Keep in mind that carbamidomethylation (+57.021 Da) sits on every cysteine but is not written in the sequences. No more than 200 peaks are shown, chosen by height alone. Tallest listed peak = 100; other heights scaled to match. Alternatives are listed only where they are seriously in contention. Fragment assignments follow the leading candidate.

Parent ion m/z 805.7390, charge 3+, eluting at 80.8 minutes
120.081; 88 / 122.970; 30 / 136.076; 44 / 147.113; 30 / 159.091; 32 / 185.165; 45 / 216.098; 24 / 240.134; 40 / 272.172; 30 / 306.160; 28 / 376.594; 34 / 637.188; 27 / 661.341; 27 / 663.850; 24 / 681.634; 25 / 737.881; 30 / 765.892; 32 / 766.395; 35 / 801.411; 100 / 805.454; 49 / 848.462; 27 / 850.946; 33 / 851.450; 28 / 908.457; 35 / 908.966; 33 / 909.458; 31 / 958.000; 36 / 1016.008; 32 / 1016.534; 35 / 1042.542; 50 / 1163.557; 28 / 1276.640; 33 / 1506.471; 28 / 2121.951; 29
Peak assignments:
ion	m/z
y2	272.172
y8	848.462
y10	1042.542
y13++	663.850
y15++	765.892
y16++	801.411
y17++	850.946
y18++	908.457
y19++	958.000
b3-H2O	240.134
immonium F	120.081
y15++ isotope	766.395
y17++ isotope	851.450
y18++ isotope	908.966
Hits:
1. GSLQDVDVAGFGNLGHSASFLAPR - 0.90
Mods: none
Theoretical neutral mass: 2414.1979 Da
Error: -1.1 ppm
Explained intensity: 48%
Cleavages seen: 9 of 23
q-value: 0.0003
From protein: Pleckstrin homology-like domain family B member 2 (Phldb2, Q8K1N2)
Organism: Mus musculus

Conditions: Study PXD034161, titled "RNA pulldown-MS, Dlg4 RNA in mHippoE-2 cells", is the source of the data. Taxon: Mus musculus. Sample details: strain: mHippoE-2; material: hippocampal cell line lysate; extract: RNA pulldown, streptavidin-agarose, biotin elution. Cleaved with trypsin. For these measurements the instrument was Q Exactive HF.